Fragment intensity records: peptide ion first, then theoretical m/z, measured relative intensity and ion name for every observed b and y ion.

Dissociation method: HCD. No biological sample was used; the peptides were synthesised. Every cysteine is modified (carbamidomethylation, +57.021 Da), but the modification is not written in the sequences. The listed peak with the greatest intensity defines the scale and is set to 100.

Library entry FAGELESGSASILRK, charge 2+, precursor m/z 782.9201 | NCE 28
147.113 4 y1
219.113 28 b2
276.134 20 b3
303.214 10 y2
405.177 41 b4
416.298 12 y3
459.772 4 y9(2+)
518.261 15 b5
524.293 5 y10(2+)
529.382 6 y4
580.835 21 y11(2+)
616.414 15 y5
645.357 10 y12(2+)
647.304 15 b6
673.867 65 y13(2+)
687.451 14 y6
709.386 27 y14(2+)
709.867 22 b14(2+)
734.336 5 b7
791.357 2 b8
831.505 54 y8
878.389 2 b9
918.537 100 y9
949.426 2 b10
1047.579 85 y10
1160.663 46 y11
1289.706 4 y12
1346.727 20 y13
1417.765 2 y14
1418.727 3 b14

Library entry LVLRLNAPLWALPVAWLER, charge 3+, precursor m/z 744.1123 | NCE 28
175.119 4 y1
213.160 4 b2
298.218 1 b5(2+)
417.246 2 y3
435.745 22 y7(2+)
439.285 5 b8(2+)
492.287 1 y8(2+)
495.827 4 b9(2+)
588.866 27 b10(2+)
603.325 8 y4
624.385 28 b11(2+)
674.362 9 y5
680.927 1 b12(2+)
709.472 1 b6
725.914 1 y12(2+)
773.430 5 y6
780.509 10 b7
870.483 100 y7
983.567 9 y8
990.646 24 b9
1009.589 1 y17(2+)
1054.604 9 y9
1176.725 3 b10
1240.684 3 y10
1247.762 11 b11
1360.846 7 b12

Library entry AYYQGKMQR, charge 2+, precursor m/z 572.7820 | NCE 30
175.119 19 y1
235.108 43 b2
303.178 4 y2
374.200 12 y6(2+)
398.171 12 b3
434.218 22 y3
455.732 100 y7(2+)
537.263 42 y8(2+)
562.313 9 y4
583.251 3 b5
619.334 97 y5
747.393 66 y6
910.456 73 y7

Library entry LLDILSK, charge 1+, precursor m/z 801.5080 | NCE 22
147.113 16 y1
342.202 54 b3
347.229 35 y3
455.286 100 b4
568.370 76 b5
655.403 37 b6

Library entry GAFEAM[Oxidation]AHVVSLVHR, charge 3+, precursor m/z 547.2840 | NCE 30
129.066 15 b2
175.119 8 y1
276.134 7 b3
473.783 5 y8(2+)
582.819 14 y10(2+)
611.362 19 y5
618.338 100 y11(2+)
682.859 83 y12(2+)
710.431 24 y6
756.393 64 y13(2+)
809.499 14 y7
946.558 7 y8

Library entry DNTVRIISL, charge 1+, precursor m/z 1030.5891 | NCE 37
230.077 43 b2
331.125 67 b3
586.294 54 b5
700.472 22 y6
915.562 100 y8